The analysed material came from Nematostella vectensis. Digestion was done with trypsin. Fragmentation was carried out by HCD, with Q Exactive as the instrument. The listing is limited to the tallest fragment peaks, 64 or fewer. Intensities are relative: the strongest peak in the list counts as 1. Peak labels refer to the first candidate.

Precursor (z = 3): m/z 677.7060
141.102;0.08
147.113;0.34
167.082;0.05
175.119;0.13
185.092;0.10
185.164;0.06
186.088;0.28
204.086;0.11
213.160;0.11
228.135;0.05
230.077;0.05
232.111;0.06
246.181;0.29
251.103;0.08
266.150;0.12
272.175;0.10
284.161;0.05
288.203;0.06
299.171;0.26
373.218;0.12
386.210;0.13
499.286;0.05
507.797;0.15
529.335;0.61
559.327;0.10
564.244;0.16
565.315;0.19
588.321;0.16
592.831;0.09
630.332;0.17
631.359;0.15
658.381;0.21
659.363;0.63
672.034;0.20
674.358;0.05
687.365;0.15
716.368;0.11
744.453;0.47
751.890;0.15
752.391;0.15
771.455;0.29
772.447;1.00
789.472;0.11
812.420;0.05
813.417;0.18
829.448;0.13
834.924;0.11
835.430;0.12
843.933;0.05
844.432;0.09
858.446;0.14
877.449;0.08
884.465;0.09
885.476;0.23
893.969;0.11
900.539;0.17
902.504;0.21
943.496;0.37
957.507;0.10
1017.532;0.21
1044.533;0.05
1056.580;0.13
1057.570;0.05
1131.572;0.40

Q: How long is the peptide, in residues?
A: 19 residues.

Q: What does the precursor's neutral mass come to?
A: Using (m/z − 1.00728) × 3, the mass is 2030.096 Da.

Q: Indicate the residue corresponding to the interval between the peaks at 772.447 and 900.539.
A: The interval measures 128.092 and matches lysine (K), residue mass 128.095.

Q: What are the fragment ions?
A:
147.113: y1
246.181: y2
529.335: y5
658.381: y6
771.455: y7
902.504: y8
1017.532: y9
1131.572: y10
630.332: y11^2+
588.321: b6
659.363: b7
772.447: b8
900.539: b9
507.797: b10^2+
565.315: b11^2+
687.365: b13^2+
751.890: b14^2+
843.933: b16^2+
885.476: y8-17
499.286: b10-17^2+
834.924: b16-18^2+
835.430: b16-17^2+
884.465: b17-18^2+
744.453: a8
672.034: precursor-17^3+
167.082: int. PS-18
185.092: int. PS
230.077: int. ND
266.150: int. PSV-18
284.161: int. PSV
752.391: b14^2+ iso1
844.432: b16^2+ iso1

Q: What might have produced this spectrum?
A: {"GRVFAGAIKNDMLEPSVVK": "almost certain, 99%"}